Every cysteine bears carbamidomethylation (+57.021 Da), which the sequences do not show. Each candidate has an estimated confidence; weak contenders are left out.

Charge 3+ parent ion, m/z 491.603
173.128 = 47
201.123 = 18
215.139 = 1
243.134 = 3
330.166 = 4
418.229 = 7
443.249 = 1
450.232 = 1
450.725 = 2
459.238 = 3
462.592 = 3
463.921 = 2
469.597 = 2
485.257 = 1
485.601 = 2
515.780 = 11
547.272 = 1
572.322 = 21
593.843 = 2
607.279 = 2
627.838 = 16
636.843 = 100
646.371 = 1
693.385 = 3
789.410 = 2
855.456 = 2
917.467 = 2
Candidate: SLELIQNKEPSSK, very high, 99%
Molecular formula: C63H109N17O23 | Calculated monoisotopic mass: 1471.7882 Da | Residues whose order the peaks leave open: N7-K8, P10-K13
Peak assignments:
418.23,y4
547.27,y5
789.41,y7
917.47,y8
459.24,y8++
515.78,y9++
572.32,y10++
636.84,y11++
693.39,y12++
462.59,y12+++
201.12,b2
330.17,b3
443.25,b4
450.23,y8-H2O++
450.73,y8-NH3++
627.84,y11-H2O++
173.13,a2
485.60,p-H2O+++
215.14,int LE-CO
243.13,int LE

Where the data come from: Recorded for this sample: run type: standard. MS2 fragmentation method: HCD. Material: synthetic peptides.